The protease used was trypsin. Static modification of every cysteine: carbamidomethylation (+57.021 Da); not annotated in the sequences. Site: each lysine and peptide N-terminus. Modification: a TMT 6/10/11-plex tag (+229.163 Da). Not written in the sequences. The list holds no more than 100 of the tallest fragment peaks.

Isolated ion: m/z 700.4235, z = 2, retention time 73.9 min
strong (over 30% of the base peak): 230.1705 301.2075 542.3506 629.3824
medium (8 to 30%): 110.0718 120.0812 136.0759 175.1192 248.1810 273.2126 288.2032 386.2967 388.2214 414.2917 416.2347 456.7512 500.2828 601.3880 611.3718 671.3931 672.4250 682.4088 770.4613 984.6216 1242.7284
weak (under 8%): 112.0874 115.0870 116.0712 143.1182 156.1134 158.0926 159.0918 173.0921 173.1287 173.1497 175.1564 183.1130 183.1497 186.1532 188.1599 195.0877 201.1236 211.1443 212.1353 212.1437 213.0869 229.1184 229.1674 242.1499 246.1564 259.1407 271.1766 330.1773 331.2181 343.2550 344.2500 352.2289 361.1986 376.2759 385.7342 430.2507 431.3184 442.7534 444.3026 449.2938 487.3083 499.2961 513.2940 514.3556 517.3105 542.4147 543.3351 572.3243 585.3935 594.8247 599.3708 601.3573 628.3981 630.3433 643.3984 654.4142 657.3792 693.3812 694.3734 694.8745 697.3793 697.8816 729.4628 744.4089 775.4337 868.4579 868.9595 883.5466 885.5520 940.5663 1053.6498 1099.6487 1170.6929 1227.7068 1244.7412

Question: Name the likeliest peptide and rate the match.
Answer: ADVGVVLGLATR [99%]

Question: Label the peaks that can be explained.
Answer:
230.1705: tag ion
301.2075: b1
175.1192: y1
273.2126: a1
416.2347: b2
984.6216: y10
671.3931: b5
500.2828: y5-NH3
770.4613: b6
158.0926: y1-NH3
940.5663: b8
112.0874: Imm-R-NH3
1099.6487: y11
885.5520: y9
572.3243: b4
883.5466: b7
259.1407: y2-NH3
242.1499: internal-GLA
499.2961: y5-H2O
330.1773: y3-NH3
517.3105: y5
729.4628: y7
487.3083: a3
1053.6498: b9
643.3984: a5

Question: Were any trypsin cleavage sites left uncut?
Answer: No, none.

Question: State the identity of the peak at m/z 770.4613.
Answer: The peak at m/z 770.4613 is b6: the first 6 residues (ADVGVV), charge 1+.